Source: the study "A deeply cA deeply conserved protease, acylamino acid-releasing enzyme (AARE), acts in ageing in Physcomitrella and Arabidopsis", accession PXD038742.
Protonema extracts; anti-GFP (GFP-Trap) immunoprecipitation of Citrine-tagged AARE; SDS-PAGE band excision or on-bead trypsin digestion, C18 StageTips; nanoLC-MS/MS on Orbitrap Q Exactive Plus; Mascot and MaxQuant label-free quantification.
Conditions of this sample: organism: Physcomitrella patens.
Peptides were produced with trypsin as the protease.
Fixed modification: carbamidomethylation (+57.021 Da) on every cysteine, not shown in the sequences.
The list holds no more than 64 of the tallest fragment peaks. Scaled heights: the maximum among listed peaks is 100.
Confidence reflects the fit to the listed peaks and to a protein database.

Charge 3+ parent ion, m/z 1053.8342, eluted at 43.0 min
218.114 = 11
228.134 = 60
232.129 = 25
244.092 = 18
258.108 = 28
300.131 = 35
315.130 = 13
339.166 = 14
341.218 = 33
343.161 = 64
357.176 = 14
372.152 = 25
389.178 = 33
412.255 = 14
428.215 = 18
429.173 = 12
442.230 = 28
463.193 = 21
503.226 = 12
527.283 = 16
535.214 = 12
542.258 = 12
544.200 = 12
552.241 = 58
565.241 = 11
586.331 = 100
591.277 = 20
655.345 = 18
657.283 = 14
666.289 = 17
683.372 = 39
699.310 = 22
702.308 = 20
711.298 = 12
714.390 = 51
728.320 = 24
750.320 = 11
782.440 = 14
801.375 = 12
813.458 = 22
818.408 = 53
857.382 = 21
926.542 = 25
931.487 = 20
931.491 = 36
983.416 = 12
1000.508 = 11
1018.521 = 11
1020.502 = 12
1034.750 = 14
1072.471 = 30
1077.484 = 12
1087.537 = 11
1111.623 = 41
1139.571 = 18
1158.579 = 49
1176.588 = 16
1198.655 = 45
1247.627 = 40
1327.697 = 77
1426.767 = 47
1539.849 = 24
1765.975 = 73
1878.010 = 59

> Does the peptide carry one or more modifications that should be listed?
No, none.

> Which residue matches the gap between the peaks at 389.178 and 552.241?
Subtraction gives 163.063, which matches the residue mass of tyrosine (Y) (163.063).

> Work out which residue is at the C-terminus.
Residue: alanine (A).

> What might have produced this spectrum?
VQLADQYLSSAALGDANADAISQGTFYGGGQA - 0.99

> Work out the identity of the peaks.
218.114 = y2+ +QA; 389.178 = y5+ +GGG; 552.241 = y6+ +Y; 699.310 = y7+ +F; 857.382 = y9+ +GT; 1072.471 = y11+ +SQ; 228.134 = b2+ +VQ; 341.218 = b3+ +L; 412.255 = b4+ +A; 527.283 = b5+ +D; 655.345 = b6+ +Q; 818.408 = b7+ +Y; 931.487 = b8+ +L; 1018.521 = b9+ +S; 1176.588 = b11+ +SA; 1247.627 = b12+ +A; 258.108 = y3-NH3+; 315.130 = y4-NH3+; 372.152 = y5-NH3+; 535.214 = y6-NH3+; 801.375 = b7-NH3+; 1000.508 = b9-H2O+; 1087.537 = b10-H2O+; 1158.579 = b11-H2O+; 244.092 = int GDA; 300.131 = int GGGQ; 357.176 = int ALGD; 428.215 = int QLAD

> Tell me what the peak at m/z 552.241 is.
It is y6+ at m/z 552.241: the last 6 residues (YGGGQA), charge 1+.

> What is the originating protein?
Ribulose bisphosphate carboxylase/oxygenase activase, chloroplastic (LOC112292188, A0A2K1JCZ6, Physcomitrium patens), residues 412 to 443.

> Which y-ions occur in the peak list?
y2, y5, y6, y7, y9 and y11.

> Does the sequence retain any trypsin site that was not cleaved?
No site was missed.